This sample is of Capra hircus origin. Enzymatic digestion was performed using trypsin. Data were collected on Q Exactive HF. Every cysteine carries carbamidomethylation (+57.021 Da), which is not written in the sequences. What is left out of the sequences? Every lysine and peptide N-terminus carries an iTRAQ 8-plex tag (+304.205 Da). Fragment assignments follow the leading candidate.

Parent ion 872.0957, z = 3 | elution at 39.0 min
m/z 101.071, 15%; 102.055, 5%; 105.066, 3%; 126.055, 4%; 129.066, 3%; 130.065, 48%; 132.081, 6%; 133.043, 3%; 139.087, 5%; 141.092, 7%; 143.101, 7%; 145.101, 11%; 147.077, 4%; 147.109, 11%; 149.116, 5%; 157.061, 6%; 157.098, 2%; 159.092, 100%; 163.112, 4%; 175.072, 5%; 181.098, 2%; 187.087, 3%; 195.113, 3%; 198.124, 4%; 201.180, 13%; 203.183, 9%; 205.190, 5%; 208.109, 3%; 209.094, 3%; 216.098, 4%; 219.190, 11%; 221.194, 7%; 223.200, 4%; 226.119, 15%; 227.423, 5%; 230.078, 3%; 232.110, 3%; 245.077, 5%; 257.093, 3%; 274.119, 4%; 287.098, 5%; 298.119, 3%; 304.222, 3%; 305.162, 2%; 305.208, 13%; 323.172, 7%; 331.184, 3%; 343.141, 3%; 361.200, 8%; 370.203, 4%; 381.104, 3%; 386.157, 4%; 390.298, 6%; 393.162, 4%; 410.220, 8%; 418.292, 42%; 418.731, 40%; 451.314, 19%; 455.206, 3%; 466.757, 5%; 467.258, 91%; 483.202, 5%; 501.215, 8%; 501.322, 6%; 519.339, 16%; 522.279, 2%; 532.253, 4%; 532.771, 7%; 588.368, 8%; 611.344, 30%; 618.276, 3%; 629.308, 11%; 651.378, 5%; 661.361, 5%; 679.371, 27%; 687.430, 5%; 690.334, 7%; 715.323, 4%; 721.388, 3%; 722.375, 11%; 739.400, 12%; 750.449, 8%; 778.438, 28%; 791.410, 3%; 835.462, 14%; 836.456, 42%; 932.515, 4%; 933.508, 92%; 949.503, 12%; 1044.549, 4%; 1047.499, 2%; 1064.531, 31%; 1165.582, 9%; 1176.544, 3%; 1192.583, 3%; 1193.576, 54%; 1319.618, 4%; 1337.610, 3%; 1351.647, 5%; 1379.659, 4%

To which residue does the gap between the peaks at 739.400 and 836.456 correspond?
Subtraction gives 97.056, which matches the residue mass of proline (P) (97.053).

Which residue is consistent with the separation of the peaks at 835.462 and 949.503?
The difference is 114.041, which corresponds to asparagine (N), residue mass 114.043.

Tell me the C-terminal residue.
Lysine, written K.

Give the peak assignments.
y1 451.314; y2 611.344; y3 739.400; y3(2+) 370.203; y4 836.456; y4(2+) 418.731; y5 933.508; y5(2+) 467.258; b1 418.292; b2 519.339; b3 679.371; b4 778.438; b5 835.462; b6 949.503; b7 1064.531; b8 1193.576; b9 1379.659; y3-H2O 721.388; y3-NH3 722.375; y4-NH3(2+) 410.220; y6-NH3 1044.549; b3-H2O 661.361; b7-NH3 1047.499; b8-NH3 1176.544; a1 390.298; a3 651.378; a4 750.449; a8 1165.582; a9 1351.647; internal-SS-CO 147.077; internal-SS-H2O 157.061; internal-VG 157.098; internal-SS 175.072; internal-PP 195.113; internal-QP-CO 198.124; internal-SQ 216.098; internal-QP 226.119; internal-ND 230.078; internal-DE 245.077; internal-WS 274.119; internal-GND 287.098; internal-QPP 323.172; internal-PPQC 483.202; imm. Q 101.071; imm. E 102.055; imm. C(cam) 133.043; imm. W 159.092; cleaved tag 305.208

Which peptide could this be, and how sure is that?
1. LTCVGNDEWSSQPPQCK: 0.99